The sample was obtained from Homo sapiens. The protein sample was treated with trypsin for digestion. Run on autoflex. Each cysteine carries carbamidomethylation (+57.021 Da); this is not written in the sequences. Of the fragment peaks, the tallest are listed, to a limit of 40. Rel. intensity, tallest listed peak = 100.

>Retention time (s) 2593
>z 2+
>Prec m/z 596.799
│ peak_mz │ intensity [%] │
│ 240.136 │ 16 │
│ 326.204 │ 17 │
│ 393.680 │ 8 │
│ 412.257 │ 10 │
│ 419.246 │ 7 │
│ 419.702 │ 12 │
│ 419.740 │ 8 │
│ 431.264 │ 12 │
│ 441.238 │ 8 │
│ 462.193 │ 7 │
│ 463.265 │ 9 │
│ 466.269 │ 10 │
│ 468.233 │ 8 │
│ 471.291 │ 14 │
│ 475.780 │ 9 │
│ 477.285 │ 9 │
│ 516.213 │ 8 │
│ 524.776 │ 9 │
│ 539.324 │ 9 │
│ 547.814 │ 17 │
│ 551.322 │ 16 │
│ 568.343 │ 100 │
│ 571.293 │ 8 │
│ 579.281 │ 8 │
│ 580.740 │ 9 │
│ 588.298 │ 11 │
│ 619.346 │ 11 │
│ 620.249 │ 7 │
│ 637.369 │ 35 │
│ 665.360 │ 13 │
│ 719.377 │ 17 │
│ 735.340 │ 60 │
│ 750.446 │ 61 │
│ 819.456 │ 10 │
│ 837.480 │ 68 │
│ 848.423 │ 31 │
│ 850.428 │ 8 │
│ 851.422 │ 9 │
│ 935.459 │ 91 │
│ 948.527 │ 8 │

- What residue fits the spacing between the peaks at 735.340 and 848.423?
  The residue mass of leucine or isoleucine (L/I) is 113.084, which matches the gap of 113.083.

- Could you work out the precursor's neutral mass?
  1191.583 Da; that is (m/z − 1.00728) times 2.

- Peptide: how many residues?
  Length: 11 residues.

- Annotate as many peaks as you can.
  b3-H2O: 240.136
y8-H3PO4²⁺: 419.246
y8²⁺: 468.233
y4: 471.291
y9-H3PO4²⁺: 475.780
y9²⁺: 524.776
precursor-H3PO4²⁺: 547.814
y5-NH3: 551.322
y5: 568.343
y6-H3PO4: 637.369
y6: 735.340
y7-H3PO4: 750.446
y8-H3PO4: 837.480
y7: 848.423
y8: 935.459

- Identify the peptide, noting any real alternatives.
  GSLSLS(ph)PPLNK (99%)

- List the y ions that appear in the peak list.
  y4, y5, y6, y7, y8 and y9.